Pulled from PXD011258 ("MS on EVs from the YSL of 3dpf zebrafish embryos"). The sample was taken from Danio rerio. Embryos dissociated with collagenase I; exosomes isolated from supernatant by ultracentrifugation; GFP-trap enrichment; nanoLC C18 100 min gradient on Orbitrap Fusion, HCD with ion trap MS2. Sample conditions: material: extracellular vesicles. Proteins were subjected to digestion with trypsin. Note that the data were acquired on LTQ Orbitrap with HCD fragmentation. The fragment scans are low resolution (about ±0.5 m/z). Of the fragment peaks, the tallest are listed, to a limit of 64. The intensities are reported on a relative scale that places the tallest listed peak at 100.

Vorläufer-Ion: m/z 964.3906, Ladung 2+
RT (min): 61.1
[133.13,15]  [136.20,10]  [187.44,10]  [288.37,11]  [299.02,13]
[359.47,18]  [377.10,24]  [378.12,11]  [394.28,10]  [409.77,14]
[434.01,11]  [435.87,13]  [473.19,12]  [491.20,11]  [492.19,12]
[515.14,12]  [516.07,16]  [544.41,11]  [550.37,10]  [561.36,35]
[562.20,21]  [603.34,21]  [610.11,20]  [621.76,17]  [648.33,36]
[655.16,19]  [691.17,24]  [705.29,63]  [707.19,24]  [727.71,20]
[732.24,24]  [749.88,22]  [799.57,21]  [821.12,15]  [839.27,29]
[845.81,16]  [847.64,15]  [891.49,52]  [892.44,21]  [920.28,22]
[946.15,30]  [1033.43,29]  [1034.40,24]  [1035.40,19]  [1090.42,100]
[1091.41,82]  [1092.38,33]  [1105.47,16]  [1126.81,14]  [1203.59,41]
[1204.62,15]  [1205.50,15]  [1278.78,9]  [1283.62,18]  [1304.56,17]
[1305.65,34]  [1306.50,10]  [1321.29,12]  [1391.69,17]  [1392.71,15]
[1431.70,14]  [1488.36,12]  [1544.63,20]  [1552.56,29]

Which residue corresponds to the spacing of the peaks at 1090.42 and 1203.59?
The difference is 113.17, which corresponds to leucine or isoleucine (L/I), residue mass 113.08.

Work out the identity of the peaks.
m/z 377.10: b3
m/z 561.36: y4
m/z 648.33: y5
m/z 705.29: y6
m/z 707.19: b6-H2O
m/z 891.49: y7
m/z 892.44: y7 13C
m/z 1033.43: y9
m/z 1034.40: y9 13C
m/z 1090.42: y10
m/z 1091.41: y10 13C
m/z 1203.59: y11
m/z 1204.62: y11 13C
m/z 1304.56: y12
m/z 1391.69: y13
m/z 1392.71: y13 13C

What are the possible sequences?
- SEC[Carbamidomethyl]C[Carbamidomethyl]STLGAAWGSPC[Carbamidomethyl]ER - 99%

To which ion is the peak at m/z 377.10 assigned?
m/z: 377.10 | Ion: b3 | Description: the first 3 residues (SEC), charge 1+